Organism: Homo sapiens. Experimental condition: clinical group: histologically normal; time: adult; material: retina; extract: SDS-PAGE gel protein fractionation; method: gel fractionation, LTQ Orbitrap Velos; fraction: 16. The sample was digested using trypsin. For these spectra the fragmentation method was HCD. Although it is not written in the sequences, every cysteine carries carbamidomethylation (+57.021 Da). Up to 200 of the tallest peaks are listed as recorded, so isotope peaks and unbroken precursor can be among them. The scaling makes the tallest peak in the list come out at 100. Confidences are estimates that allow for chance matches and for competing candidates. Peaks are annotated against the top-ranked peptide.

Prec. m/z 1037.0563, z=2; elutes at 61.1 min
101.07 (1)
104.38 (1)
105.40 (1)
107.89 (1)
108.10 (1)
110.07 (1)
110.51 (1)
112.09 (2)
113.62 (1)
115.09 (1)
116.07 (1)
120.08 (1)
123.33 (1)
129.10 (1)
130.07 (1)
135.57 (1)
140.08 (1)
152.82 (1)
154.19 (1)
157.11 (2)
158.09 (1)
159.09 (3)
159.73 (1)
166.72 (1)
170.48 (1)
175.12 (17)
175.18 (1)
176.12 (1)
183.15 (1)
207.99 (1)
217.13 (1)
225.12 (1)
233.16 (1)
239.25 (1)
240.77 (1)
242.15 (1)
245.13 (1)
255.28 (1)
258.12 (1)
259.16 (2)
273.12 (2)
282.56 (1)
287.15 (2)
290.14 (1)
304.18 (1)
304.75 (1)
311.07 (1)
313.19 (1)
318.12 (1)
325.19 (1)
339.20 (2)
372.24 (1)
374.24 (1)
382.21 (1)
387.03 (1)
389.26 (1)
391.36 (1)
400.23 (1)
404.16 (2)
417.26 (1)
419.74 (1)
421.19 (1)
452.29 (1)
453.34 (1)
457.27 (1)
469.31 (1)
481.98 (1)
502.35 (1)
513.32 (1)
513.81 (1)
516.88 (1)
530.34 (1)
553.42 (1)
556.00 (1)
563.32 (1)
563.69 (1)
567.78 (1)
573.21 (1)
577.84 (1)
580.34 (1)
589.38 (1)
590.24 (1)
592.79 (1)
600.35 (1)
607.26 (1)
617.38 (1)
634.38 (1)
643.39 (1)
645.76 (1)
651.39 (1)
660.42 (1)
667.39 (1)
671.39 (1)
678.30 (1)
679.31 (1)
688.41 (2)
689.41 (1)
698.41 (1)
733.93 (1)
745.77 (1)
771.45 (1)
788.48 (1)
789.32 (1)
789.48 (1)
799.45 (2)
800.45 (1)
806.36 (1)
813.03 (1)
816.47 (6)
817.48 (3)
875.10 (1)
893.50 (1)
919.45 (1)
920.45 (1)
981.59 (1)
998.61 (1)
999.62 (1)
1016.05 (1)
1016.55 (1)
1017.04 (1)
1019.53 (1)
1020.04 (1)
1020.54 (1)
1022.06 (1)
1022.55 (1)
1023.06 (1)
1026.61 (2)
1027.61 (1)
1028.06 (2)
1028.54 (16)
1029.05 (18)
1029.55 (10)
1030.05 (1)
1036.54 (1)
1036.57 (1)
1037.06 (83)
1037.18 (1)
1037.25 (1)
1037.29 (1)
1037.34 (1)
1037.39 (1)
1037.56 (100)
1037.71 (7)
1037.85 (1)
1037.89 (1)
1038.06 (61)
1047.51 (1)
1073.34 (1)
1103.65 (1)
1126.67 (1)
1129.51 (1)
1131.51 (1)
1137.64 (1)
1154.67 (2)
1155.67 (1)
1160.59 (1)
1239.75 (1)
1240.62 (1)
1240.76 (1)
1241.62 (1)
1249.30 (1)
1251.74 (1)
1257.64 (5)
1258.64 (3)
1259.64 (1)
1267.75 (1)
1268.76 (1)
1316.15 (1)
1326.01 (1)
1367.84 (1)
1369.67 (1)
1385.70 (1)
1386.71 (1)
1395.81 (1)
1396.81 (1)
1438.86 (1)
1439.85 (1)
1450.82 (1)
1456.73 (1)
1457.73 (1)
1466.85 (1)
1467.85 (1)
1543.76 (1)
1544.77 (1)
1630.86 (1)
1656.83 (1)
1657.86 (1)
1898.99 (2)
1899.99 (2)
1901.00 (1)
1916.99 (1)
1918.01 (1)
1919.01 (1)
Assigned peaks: 175.12 [y1]; 290.14 [y2]; 421.19 [y3]; 607.26 [y4]; 678.30 [y5]; 806.36 [y6]; 919.45 [y7]; 1047.51 [y8]; 1160.59 [y9]; 1257.64 [y10]; 1385.70 [y11]; 1456.73 [y12]; 1543.76 [y13]; 1656.83 [y14]; 1916.99 [y16]; 304.18 [b2]; 417.26 [b3]; 530.34 [b4]; 617.38 [b5]; 688.41 [b6]; 816.47 [b7]; 457.27 [b8(2+)]; 1026.61 [b9]; 513.81 [b9(2+)]; 1154.67 [b10]; 577.84 [b10(2+)]; 1267.75 [b11]; 634.38 [b11(2+)]; 1395.81 [b12]; 698.41 [b12(2+)]; 1466.85 [b13]; 733.93 [b13(2+)]; 1898.99 [b16]; 157.11 [y1-H2O]; 158.09 [y1-NH3]; 273.12 [y2-NH3]; 404.16 [y3-NH3]; 590.24 [y4-NH3]; 1240.62 [y10-NH3]; 287.15 [b2-NH3]; 400.23 [b3-NH3]; 513.32 [b4-NH3]; 600.35 [b5-NH3]; 671.39 [b6-NH3]; 799.45 [b7-NH3]; 1137.64 [b10-NH3]; 389.26 [a3]; 502.35 [a4]; 589.38 [a5]; 660.42 [a6]; 788.48 [a7]; 998.61 [a9]; 1126.67 [a10]; 1239.75 [a11]; 1438.86 [a13]; 1028.06 [p-H2O(2+)]; 1028.54 [p-NH3(2+)]; 1037.06 [p(2+)]; 242.15 [LQ internal]; 258.12 [AW internal]; 313.19 [LQA internal]; 318.12 [WM internal]; 339.20 [QPL internal]; 452.29 [PLQL internal]; 580.34 [PLQLQ internal]; 651.39 [PLQLQA internal]; 101.07 [imm. Q]; 112.09 [imm. R-NH3]; 120.08 [imm. F]; 159.09 [imm. W]; 176.12 [y1+i]; 679.31 [y5+i]; 689.41 [b6+i]; 789.48 [a7+i]; 800.45 [b7-NH3+i]; 817.48 [b7+i]; 920.45 [y7+i]; 999.62 [a9+i]; 1027.61 [b9+i]; 1029.05 [p-NH3(2+)+i]; 1029.55 [p-NH3(2+)+2i]; 1030.05 [p-NH3(2+)+3i]; 1155.67 [b10+i]; 1240.76 [a11+i]; 1241.62 [y10-NH3+i]; 1258.64 [y10+i]; 1259.64 [y10+2i]; 1268.76 [b11+i]; 1386.71 [y11+i]; 1396.81 [b12+i]; 1439.85 [a13+i]; 1457.73 [y12+i]; 1467.85 [b13+i]; 1544.77 [y13+i]; 1899.99 [b16+i]; 1901.00 [b16+2i]; 1918.01 [y16+i]; 1919.01 [y16+2i]
Best match: RFLLSAQPLQLQAWMDR
Conf.: firm
Other contenders: none in contention
Mods: none
Chemical formula: C94H149N27O24S
Calculated mass: 2072.0989 Da
Precursor error: -0.4 ppm
Share of listed intensity explained: 54%
Protein match: Arrestin-C (ARR3, P36575)
Organism: Homo sapiens
Neutral mass: 2072.098 Da